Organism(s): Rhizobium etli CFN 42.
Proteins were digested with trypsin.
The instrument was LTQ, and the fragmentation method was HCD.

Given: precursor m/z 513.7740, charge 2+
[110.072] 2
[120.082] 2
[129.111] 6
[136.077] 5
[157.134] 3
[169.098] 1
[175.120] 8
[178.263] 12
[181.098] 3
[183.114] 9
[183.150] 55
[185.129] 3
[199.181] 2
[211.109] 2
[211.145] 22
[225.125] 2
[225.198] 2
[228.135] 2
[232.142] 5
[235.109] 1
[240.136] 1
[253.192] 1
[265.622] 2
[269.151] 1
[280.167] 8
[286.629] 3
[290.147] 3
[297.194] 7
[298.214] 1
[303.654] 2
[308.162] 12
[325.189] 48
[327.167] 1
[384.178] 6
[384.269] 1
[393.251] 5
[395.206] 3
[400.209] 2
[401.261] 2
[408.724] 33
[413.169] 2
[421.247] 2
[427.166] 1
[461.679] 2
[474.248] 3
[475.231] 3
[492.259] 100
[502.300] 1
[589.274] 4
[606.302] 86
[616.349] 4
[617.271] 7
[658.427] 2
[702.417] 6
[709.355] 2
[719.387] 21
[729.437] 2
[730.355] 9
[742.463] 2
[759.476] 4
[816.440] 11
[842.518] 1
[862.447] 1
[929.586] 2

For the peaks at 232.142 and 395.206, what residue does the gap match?
The peaks are 163.064 apart, matching tyrosine (Y) with residue mass 163.063.

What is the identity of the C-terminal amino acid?
R = arginine.

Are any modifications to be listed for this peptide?
The answer is yes: cyclisation to pyroglutamate on the N-terminus.

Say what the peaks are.
175.120 is y1+ +R, 232.142 is y2+ +G, 395.206 is y3+ +Y, 492.259 is y4+ +P, 606.302 is y5+ +N, 303.654 is y5++, 719.387 is y6+ +I, 816.440 is y7+ +P, 408.724 is y7++, 211.109 is b2+ +[Gln->pyro-Glu]-QV, 308.162 is b3+ +P, 421.247 is b4+ +I, 474.248 is y4-H2O+, 475.231 is y4-NH3+, 589.274 is y5-NH3+, 400.209 is y7-NH3++, 183.114 is a2+, 280.167 is a3+, 393.251 is a4+, 183.150 is internal-PI-CO, 211.145 is internal-PI, 228.135 is internal-IN, 325.189 is internal-PIN, 136.077 is immonium Y

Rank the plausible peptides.
  [Gln->pyro-Glu]-QVPINPYGR [0.99]